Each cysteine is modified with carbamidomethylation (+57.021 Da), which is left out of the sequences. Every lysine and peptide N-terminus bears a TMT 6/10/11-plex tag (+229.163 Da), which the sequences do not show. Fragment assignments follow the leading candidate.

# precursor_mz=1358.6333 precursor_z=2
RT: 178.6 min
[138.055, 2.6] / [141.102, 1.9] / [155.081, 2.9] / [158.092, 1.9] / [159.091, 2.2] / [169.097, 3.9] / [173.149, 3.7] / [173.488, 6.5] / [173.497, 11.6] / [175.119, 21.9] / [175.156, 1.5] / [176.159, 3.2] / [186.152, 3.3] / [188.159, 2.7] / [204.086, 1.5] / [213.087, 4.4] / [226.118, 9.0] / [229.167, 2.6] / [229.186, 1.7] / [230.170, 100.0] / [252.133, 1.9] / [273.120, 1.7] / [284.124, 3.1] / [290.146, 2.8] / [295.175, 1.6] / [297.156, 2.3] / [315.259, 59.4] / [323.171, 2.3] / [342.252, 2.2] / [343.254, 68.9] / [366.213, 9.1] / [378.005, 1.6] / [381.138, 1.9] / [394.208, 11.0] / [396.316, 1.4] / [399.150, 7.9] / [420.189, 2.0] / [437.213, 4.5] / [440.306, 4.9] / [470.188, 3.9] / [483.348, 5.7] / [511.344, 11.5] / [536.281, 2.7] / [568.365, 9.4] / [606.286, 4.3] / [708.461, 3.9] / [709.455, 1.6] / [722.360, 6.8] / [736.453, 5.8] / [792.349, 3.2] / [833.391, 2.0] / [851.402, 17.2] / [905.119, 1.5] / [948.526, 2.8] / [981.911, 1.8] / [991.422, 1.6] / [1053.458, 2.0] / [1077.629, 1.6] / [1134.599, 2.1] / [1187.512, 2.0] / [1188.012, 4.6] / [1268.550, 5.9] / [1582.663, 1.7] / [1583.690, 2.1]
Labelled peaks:
ion	m/z
cleaved tag	230.17
b1	343.25
a1	315.26
y1	175.12
y6	851.40
b3	511.34
internal PAGPA	394.21
b4	568.37
internal PAG	226.12
internal PDAD	399.15
y5	722.36
y11	1268.55
b6	736.45
a3	483.35
b2	440.31
y24²⁺ isotope	1188.01
y3	437.21
internal PD	213.09
internal PA	169.10
internal PDADA	470.19
a6	708.46
internal APD	284.12
internal GP	155.08
y2	290.15
b8	948.53
y4	536.28
internal AGPA	297.16
internal PAGP	323.17
Imm-W	159.09
b10	1134.60
y3-NH3	420.19
y6-H2O	833.39
y8	1053.46
y24²⁺	1187.51
y1-NH3	158.09
internal PA-CO	141.10
y19-H2O²⁺	981.91
y2-NH3	273.12
y15	1582.66
Rank 1: IPAGPAPDADAAGDSGASDEWVFDR
Certainty: 99%
Modified residues: only the fixed ones
Error: -3.5 ppm
Intensity explained: 84%
Cleavages seen: 15 of 24
Precursor neutral mass: 2715.252 Da

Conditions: The biological source of the sample is Sus scrofa domesticus. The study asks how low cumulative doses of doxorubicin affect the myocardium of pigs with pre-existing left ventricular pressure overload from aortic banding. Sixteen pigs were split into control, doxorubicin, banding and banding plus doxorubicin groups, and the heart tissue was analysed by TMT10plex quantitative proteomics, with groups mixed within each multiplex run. Sample details: strain: Large White; material: myocardial tissue. The peptides result from digestion with trypsin. Instrument: Orbitrap Fusion (fragmentation by HCD).